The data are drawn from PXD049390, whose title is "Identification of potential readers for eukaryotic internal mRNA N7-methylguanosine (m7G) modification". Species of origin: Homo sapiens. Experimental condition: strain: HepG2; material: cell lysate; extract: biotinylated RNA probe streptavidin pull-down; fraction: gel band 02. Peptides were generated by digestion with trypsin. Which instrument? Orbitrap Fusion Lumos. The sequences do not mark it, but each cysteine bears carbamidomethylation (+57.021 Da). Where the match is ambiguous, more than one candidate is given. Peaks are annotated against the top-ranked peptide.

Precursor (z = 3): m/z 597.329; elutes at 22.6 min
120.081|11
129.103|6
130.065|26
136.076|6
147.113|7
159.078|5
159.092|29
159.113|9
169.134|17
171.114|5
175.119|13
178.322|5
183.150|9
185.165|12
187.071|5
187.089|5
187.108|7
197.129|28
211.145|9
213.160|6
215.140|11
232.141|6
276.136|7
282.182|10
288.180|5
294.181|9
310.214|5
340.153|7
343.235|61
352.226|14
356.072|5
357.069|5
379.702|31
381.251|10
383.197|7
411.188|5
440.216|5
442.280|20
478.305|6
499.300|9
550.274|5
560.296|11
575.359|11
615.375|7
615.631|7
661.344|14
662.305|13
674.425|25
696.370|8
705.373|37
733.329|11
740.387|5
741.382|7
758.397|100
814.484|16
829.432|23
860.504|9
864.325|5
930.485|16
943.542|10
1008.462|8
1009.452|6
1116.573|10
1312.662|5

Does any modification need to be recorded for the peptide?
Negative.

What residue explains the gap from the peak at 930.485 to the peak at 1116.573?
For a gap of 186.088, the match is tryptophan (W), with residue mass 186.079.

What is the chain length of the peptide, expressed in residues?
Residue count: 16.

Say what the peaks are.
y1 = 175.119, y4 = 560.296, y5 = 661.344, y6 = 758.397, y6^2 = 379.702, y7 = 829.432, y8 = 930.485, y9 = 1116.573, y12^2 = 705.373, b2 = 197.129, b3 = 310.214, b4 = 381.251, b5 = 478.305, b6 = 575.359, b7 = 674.425, b8 = 860.504, y6-H2O = 740.387, y9-NH3^2 = 550.274, y12-H2O^2 = 696.370, b9-H2O = 943.542, a2 = 169.134, int. PL-CO = 183.150, int. PL = 211.145, int. PLA = 282.182, int. PPV = 294.181, immonium F = 120.081, immonium W = 159.092

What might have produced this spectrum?
VPLAPPVWTAPTFTHR (98%)

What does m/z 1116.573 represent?
The peak at m/z 1116.573 is y9: the last 9 residues (WTAPTFTHR), charge 1+.

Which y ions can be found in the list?
y1, y4, y5, y6, y7, y8, y9 and y12.

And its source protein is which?
TATA box-binding protein-associated factor RNA polymerase I subunit C (TAF1C, Q15572), residues 646 to 661.

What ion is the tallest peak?
That's y6 at m/z 758.397, in other words the last 6 residues (PTFTHR), charge 1+.